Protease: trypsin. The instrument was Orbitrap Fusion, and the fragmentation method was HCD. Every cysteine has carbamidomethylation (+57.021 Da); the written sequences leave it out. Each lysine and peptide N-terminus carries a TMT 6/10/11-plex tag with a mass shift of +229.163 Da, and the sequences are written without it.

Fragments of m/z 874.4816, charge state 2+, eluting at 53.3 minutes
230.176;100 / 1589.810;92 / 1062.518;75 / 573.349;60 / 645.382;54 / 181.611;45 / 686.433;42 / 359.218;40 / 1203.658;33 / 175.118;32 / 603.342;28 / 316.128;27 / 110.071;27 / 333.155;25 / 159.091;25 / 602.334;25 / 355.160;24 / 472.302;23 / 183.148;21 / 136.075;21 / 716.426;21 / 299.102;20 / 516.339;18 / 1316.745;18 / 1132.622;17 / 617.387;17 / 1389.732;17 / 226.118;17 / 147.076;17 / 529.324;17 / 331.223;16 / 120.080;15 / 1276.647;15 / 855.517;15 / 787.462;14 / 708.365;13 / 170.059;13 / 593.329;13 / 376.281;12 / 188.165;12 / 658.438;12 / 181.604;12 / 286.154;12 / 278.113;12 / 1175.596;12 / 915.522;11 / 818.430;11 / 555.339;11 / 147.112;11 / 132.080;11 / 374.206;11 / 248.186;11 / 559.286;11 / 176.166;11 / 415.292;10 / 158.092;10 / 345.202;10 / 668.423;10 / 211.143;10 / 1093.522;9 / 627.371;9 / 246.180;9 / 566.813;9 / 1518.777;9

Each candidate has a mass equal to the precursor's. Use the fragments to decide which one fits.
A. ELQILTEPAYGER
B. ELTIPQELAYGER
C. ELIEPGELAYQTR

B. Count of matched b and y ions: 5 for A, 10 for B and 5 for C.

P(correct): 99%
Peak identities: 136.075 imm Y, 158.092 y1-NH3, 175.118 y1, 286.154 y2-H2O, 331.223 a1, 355.160 PQE internal, 359.218 b1, 472.302 b2, 555.339 b3-H2O, 573.349 b3, 668.423 b4-H2O, 686.433 b4, 708.365 y6, 1062.518 y9, 1175.596 y10, 1276.647 y11, 1389.732 y12